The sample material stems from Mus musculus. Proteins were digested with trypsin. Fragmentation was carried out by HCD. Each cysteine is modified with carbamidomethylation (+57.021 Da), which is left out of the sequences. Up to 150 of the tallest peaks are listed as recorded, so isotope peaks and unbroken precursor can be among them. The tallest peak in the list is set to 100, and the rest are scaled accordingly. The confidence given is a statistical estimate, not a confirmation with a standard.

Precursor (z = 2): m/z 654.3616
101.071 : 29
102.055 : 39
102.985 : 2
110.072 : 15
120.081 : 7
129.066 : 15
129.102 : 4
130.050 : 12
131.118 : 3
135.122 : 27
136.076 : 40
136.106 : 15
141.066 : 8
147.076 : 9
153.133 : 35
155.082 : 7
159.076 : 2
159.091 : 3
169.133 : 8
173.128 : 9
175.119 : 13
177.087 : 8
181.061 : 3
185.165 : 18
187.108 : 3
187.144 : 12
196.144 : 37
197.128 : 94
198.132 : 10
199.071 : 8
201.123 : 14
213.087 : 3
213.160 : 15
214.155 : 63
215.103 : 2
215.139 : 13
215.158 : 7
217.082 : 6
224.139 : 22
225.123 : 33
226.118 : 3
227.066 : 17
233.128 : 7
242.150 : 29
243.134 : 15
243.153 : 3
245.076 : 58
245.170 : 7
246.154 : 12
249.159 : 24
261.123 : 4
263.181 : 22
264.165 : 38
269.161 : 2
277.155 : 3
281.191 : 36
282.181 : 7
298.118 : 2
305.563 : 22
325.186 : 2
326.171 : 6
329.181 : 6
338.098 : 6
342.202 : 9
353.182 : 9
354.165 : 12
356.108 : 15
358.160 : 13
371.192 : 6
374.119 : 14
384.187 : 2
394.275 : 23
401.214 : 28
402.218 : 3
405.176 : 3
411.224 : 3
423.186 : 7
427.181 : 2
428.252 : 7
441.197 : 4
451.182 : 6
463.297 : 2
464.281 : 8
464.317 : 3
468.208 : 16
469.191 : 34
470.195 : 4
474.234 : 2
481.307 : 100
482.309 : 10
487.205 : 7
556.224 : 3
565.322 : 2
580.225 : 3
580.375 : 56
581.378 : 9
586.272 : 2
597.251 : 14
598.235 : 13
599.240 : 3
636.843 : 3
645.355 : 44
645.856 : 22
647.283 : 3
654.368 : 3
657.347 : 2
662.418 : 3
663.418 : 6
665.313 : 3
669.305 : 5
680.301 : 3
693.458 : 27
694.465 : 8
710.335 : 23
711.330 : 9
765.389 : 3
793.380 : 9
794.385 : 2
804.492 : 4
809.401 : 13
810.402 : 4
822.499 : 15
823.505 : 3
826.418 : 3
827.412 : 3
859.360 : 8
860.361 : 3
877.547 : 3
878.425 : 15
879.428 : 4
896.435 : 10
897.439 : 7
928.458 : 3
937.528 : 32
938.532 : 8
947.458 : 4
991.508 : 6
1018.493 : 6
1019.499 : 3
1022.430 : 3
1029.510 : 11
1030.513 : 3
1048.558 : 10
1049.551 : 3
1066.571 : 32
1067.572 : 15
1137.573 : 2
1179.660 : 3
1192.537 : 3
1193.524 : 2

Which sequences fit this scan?
QLEDELVSLQK(+6)
Probability: 0.99

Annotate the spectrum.
y1 153.133
y2 281.191
y3 394.275
y4 481.307
y5 580.375
y6 693.458
y7 822.499
y8 937.528
y9 1066.571
y10 1179.660
b2 242.150
b3 371.192
b7 827.412
y1-H2O 135.122
y1-NH3 136.106
y2-H2O 263.181
y2-NH3 264.165
y4-H2O 463.297
y4-NH3 464.281
y5-NH3++ 282.181
y7-H2O 804.492
y9-H2O 1048.558
b2-H2O 224.139
b2-NH3 225.123
b3-H2O 353.182
b3-NH3 354.165
b4-H2O 468.208
b4-NH3 469.191
b5-H2O 597.251
b5-NH3 598.235
b6-H2O 710.335
b7-H2O 809.401
b8-H2O 896.435
b10-H2O 1137.573
a1 101.071
a2 214.155
precursor-H2O++ 645.355
int(SL-CO) 173.128
int(LV-CO) 185.165
int(VS) 187.108
int(SL) 201.123
int(LV) 213.160
int(LE-CO) 215.139
int(ED-CO) 217.082
int(ED-H2O) 227.066
int(LE) 243.134
int(ED) 245.076
int(SLQ) 329.181
int(ELV) 342.202
int(EDE-H2O) 356.108
int(LED) 358.160
int(EDE) 374.119
int(VSLQ) 428.252
int(LEDE) 487.205
immonium E 102.055
a2 isotope 215.158
b2 isotope 243.153
b4-NH3 isotope 470.195
y4 isotope 482.309
y5 isotope 581.378
b5-NH3 isotope 599.240
precursor-H2O++ isotope 645.856
y6 isotope 694.465
b7-H2O isotope 810.402
y7 isotope 823.505
b8-H2O isotope 897.439
y8 isotope 938.532
y9 isotope 1067.572

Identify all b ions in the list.
b2, b3 and b7.

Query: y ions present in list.
y1, y2, y3, y4, y5, y6, y7, y8, y9 and y10.

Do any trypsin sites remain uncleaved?
Zero missed sites.

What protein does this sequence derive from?
Tropomyosin alpha-1 chain (Tpm1, P58771), residues 38 to 48.